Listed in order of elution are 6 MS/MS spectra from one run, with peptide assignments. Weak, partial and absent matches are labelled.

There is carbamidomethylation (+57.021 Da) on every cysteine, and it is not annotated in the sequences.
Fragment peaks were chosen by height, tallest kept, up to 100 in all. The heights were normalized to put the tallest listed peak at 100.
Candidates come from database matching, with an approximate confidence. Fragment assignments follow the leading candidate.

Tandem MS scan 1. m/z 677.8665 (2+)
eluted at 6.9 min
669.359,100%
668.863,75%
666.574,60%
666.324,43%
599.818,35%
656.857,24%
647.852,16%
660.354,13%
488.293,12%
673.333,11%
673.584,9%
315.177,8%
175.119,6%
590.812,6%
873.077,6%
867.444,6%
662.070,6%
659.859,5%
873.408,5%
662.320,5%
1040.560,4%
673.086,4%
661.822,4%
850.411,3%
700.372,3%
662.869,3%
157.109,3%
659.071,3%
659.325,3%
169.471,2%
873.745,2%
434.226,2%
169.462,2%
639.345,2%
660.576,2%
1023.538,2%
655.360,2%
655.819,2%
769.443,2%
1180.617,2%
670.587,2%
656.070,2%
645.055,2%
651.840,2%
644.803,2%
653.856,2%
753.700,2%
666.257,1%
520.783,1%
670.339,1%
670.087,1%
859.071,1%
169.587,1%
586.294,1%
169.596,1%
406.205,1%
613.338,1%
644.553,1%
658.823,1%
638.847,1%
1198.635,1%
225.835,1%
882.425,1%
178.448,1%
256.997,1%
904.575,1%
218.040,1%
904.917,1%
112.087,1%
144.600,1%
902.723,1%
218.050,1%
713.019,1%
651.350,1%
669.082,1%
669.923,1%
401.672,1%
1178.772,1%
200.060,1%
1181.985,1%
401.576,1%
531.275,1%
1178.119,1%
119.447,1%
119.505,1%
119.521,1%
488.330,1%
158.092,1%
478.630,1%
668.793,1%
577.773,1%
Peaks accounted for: 669.359 is p-NH3++; 668.863 is p-H2O++; 488.293 is y3+; 315.177 is b3+; 175.119 is y1+; 590.812 is b10++; 867.444 is b8+; 1040.560 is y8+; 850.411 is b8-NH3+; 700.372 is y5+; 157.109 is y1-H2O+; 434.226 is b8++; 1023.538 is y8-NH3+; 655.360 is b6+; 1180.617 is b10+; 520.783 is y8++; 586.294 is y4-NH3+; 112.087 is imm(R-NH3); 158.092 is y1-NH3+
Putative peptide: ASRPSRPDK[GG]AR
Estimated probability: 0.75
Alternative assignments: none of these, probability 0.25
Neutral mass: 1353.718 Da

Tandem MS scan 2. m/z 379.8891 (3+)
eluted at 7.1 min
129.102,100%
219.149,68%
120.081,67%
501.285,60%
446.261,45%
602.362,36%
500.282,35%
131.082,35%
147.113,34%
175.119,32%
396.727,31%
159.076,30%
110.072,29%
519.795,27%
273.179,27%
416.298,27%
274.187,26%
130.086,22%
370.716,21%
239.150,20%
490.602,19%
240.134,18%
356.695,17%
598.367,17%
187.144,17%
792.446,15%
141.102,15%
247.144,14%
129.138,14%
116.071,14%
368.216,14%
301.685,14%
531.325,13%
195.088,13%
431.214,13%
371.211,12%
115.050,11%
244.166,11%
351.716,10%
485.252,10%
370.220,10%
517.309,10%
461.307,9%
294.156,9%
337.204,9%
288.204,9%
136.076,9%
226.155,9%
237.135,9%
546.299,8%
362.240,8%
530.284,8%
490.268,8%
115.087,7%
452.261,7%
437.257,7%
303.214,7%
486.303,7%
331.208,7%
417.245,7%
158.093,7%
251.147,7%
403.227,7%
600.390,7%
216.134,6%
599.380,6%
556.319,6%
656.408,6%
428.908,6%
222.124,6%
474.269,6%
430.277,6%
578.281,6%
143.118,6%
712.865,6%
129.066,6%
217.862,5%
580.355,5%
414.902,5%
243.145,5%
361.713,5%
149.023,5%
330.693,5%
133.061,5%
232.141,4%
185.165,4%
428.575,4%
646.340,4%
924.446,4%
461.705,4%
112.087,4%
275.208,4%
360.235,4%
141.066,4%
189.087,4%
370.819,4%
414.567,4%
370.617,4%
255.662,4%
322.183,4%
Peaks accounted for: 129.102 is y1-H2O+; 219.149 is a2+; 120.081 is imm(F); 446.261 is y8++; 147.113 is y1+; 396.727 is y7++; 110.072 is imm(H); 519.795 is y9++; 130.086 is y1-NH3+; 598.367 is y5+; 792.446 is y7+; 247.144 is b2+; 368.216 is y6++; 431.214 is int VGHH; 461.307 is y4+; 294.156 is int VGH; 362.240 is y3+; 452.261 is int HVSK; 437.257 is y8-H2O++; 580.355 is y5-H2O+; 275.208 is y2+
Putative peptide: VFVGHHVSKK
Estimated probability: 0.99
Modified residues: none | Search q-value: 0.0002 | Neutral mass: 1136.645 Da

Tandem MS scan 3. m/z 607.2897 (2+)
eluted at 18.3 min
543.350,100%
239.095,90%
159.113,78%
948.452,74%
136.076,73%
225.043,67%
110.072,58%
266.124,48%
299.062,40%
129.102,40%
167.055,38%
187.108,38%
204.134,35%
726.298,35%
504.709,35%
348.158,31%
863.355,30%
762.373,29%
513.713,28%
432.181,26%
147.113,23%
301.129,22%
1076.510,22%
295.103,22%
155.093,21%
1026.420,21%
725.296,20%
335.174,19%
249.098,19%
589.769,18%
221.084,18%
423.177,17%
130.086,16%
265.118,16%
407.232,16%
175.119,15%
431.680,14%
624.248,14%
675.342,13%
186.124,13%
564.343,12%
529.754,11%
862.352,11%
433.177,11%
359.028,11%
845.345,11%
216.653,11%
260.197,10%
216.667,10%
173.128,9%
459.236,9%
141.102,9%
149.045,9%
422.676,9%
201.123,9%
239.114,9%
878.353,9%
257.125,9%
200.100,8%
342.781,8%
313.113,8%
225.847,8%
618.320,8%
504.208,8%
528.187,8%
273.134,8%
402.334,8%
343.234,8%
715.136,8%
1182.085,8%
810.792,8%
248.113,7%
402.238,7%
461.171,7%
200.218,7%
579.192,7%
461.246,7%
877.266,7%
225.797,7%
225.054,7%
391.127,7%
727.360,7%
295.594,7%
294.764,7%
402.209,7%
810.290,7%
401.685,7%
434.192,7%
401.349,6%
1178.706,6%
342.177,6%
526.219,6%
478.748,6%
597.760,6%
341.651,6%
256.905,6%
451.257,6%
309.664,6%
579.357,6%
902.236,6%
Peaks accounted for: 948.452 is y9+; 110.072 is imm(H); 266.124 is b2+; 762.373 is y8+; 1076.510 is y10+; 249.098 is b2-NH3+; 175.119 is y1+; 675.342 is y7+; 529.754 is y10-H2O++; 618.320 is y6+; 248.113 is b2-H2O+; 434.192 is b3-H2O+; 309.664 is y6++
Putative peptide: HQWSGPATSSR
Estimated probability: 0.99
Modified residues: none | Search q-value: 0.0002 | Neutral mass: 1212.565 Da
Likely interfering peptide: SVYHTCEMGK, charge 2, m/z 606.26; its peaks: 147.113 is y1+; 187.108 is b2+; 204.134 is y2+; 335.174 is y3+; 624.248 is y5+; 725.296 is y6+; 862.352 is y7+

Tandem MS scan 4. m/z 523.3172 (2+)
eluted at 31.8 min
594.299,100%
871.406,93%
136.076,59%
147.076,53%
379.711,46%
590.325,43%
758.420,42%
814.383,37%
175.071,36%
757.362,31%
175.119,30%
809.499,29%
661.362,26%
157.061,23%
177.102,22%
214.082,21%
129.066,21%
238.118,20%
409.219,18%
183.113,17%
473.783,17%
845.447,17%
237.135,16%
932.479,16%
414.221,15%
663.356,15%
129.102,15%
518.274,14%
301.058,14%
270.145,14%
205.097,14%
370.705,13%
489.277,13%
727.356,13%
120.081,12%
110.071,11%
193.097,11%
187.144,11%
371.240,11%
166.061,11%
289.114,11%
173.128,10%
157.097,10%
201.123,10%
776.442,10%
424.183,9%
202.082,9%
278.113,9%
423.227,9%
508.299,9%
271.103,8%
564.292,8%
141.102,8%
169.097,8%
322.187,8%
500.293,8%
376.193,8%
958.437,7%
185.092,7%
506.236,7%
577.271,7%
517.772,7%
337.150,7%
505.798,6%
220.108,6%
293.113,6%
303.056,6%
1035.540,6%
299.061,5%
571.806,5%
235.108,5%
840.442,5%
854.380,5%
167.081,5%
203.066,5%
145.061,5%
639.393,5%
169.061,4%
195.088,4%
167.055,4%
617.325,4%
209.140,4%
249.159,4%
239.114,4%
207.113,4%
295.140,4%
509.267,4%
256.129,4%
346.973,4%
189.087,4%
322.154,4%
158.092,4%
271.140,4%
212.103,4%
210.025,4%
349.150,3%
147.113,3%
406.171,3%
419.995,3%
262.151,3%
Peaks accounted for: 175.119 is y1+; 809.499 is y7+; 473.783 is y8++; 237.135 is b2+; 110.071 is imm(H); 639.393 is y5+; 209.140 is a2+; 158.092 is y1-NH3+
Putative peptide: VHGLTHILR
Estimated probability: 0.90
Modified residues: none | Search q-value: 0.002 | Neutral mass: 1044.620 Da
Likely interfering peptide: LSSPATLNSR, charge 2, m/z 523.29; its peaks: 201.123 is b2+; 262.151 is y2+; 376.193 is y3+; 489.277 is y4+; 590.325 is y5+; 661.362 is y6+; 758.420 is y7+; 845.447 is y8+; 932.479 is y9+

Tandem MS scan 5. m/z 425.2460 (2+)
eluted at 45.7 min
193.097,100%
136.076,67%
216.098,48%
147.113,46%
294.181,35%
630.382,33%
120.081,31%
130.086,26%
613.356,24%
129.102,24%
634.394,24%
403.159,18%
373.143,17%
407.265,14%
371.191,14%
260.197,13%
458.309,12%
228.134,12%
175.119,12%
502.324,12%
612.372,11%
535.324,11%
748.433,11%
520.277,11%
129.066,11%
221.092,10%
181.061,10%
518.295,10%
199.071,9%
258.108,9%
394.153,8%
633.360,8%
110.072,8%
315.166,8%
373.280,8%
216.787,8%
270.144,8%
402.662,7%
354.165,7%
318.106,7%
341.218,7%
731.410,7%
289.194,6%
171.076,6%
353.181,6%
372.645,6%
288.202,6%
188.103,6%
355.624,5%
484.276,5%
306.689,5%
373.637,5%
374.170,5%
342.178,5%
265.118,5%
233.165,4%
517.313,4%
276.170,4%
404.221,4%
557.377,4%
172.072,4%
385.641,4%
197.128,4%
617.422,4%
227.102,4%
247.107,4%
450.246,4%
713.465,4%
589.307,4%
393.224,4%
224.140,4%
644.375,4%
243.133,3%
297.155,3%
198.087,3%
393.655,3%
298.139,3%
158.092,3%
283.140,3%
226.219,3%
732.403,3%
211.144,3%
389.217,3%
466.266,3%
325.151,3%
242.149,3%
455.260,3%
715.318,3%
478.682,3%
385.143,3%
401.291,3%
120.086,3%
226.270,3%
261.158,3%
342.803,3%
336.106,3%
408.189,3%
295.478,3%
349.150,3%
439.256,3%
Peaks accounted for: 216.098 is b2+; 147.113 is y1+; 294.181 is y2+; 120.081 is imm(F); 130.086 is y1-NH3+; 129.102 is y1-H2O+; 634.394 is y5+; 407.265 is y3+; 535.324 is y4+; 748.433 is y6+; 518.295 is y4-NH3+; 199.071 is b2-NH3+; 315.166 is b3+; 341.218 is int VQL; 731.410 is y6-NH3+; 188.103 is a2+; 342.178 is int NVQ; 517.313 is y4-H2O+; 276.170 is y2-H2O+; 297.155 is b3-H2O+; 198.087 is b2-H2O+; 298.139 is b3-NH3+; 389.217 is int QLF; 455.260 is int NVQL
Putative peptide: TNVQLFK
Estimated probability: 0.99
Modified residues: none | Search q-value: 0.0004 | Neutral mass: 848.477 Da

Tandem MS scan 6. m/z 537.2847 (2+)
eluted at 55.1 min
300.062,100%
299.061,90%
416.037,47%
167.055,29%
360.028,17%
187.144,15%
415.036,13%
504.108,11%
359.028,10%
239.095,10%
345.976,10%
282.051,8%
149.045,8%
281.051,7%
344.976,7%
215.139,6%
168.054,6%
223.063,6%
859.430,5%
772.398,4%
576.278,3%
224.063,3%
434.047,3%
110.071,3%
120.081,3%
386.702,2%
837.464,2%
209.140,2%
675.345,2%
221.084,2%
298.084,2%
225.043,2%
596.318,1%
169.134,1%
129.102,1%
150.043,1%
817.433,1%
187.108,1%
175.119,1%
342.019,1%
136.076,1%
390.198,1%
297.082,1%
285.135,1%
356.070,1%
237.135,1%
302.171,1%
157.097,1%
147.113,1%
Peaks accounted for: 187.144 is a2+; 215.139 is b2+; 859.430 is y7+; 772.398 is y6+; 576.278 is y4+; 386.702 is y6++; 675.345 is y5+; 129.102 is y1-H2O+; 390.198 is y3+; 302.171 is b3+; 147.113 is y1+
Putative peptide: TLSPVWNEK
Estimated probability: 0.90
Modified residues: none | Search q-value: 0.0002 | Neutral mass: 1072.555 Da

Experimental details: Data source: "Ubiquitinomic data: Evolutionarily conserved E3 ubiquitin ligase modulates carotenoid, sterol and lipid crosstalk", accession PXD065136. Sample: Phaffia rhodozyma. Proteins were extracted from 12 h cultures in urea buffer, alkylated with iodoacetamide, digested with trypsin and desalted on C18. K-ε-GG peptides were enriched by antibody. Analysis used nanoLC C18 on a Q Exactive HF-X in positive mode, DDA top20 with HCD. Sample details: strain: CBS 6938; genotype: wild type; material: cells; time: 12 h culture; extract: K-ε-GG ubiquitin remnant peptide enrichment. The digest was prepared with trypsin. Fragment spectra were generated by HCD and measured on Q Exactive HF-X.